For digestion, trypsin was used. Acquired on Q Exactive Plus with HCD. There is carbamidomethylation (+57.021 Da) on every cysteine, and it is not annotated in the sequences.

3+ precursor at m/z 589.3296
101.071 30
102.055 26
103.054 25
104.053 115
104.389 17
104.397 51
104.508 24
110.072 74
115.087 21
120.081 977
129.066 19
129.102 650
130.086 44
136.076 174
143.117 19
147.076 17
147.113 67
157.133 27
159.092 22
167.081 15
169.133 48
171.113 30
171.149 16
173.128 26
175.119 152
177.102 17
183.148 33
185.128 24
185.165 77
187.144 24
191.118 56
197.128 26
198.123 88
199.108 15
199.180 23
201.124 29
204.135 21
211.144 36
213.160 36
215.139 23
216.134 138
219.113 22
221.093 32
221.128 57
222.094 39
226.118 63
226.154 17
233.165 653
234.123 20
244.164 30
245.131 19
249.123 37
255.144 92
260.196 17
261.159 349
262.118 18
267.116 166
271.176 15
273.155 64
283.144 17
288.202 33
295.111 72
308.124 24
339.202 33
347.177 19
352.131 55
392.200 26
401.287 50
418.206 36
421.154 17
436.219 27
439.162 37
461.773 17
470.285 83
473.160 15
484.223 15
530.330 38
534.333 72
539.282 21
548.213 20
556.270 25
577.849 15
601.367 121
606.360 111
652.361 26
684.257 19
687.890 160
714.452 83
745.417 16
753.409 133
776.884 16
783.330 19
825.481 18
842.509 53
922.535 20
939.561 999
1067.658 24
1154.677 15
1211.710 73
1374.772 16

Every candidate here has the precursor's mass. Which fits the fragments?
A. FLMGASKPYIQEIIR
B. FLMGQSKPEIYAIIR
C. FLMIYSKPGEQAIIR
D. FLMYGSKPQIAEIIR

Select D (FLMYGSKPQIAEIIR).

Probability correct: 99%
Labelled peaks:
- 175.12: y1
- 288.20: y2
- 401.29: y3
- 530.33: y4
- 601.37: y5
- 714.45: y6
- 842.51: y7
- 939.56: y8
- 470.29: y8^2
- 1067.66: y9
- 534.33: y9^2
- 577.85: y10^2
- 1211.71: y11
- 606.36: y11^2
- 1374.77: y12
- 687.89: y12^2
- 753.41: y13^2
- 261.16: b2
- 392.20: b3
- 271.18: y2-NH3
- 825.48: y7-NH3
- 922.54: y8-NH3
- 461.77: y8-NH3^2
- 233.17: a2
- 157.13: int(IA-CO)
- 185.13: int(IA)
- 198.12: int(PQ-CO)
- 216.13: int(SK)
- 221.09: int(YG)
- 226.12: int(PQ)
- 226.15: int(KP)
- 245.13: int(LM)
- 255.14: int(GSK-H2O)
- 267.12: int(MY-CO)
- 273.16: int(GSK)
- 295.11: int(MY)
- 308.12: int(YGS)
- 339.20: int(PQI)
- 352.13: int(MYG)
- 436.22: int(YGSK)
- 439.16: int(MYGS)
- 539.28: int(PQIAE)
- 101.07: imm. Q
- 102.06: imm. E
- 104.05: imm. M
- 120.08: imm. F
- 136.08: imm. Y